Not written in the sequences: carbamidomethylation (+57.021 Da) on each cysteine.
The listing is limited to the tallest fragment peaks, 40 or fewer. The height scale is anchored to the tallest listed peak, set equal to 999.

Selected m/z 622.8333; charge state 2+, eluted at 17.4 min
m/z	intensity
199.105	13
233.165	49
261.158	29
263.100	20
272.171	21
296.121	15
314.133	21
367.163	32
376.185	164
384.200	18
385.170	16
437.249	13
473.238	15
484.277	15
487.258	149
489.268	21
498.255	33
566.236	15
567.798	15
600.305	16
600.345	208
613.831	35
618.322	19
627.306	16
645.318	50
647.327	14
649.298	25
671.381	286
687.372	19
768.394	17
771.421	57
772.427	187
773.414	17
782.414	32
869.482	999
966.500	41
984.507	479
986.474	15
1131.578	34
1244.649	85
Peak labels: y2 = 272.17 | y4 = 487.26 | y5 = 600.35 | y6 = 671.38 | y7 = 772.43 | y8 = 869.48 | y9 = 984.51 | y10 = 1131.58 | b2 = 261.16 | b3 = 376.19 | b4 = 473.24 | b6 = 645.32 | y9-H2O = 966.50 | b6-H2O = 627.31 | a2 = 233.17 | p-H2O 2+ = 613.83 | internal FD = 263.10 | internal DPT-H2O = 296.12 | internal DPT = 314.13 | internal DPTA = 385.17 | internal PTAIT = 484.28
Ranking: {"LFDPTAITNPR": "99%"}
Formula: C56H89N15O17 | Theoretical neutral mass: 1243.6561 Da | Share of listed intensity explained: 86% | Order not shown by the fragments: T8-N9, P10-R11

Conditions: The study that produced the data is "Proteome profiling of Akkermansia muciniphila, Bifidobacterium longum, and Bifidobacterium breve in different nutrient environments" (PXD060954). Organism(s): Akkermansia muciniphila ATCC BAA-835. Conditions of this sample: strain: ATCC BAA-835; treatment: monoculture; medium: BHI base medium; material: cell pellet; time: 24 h. The proteins underwent trypsin digestion. Acquired on timsTOF Pro.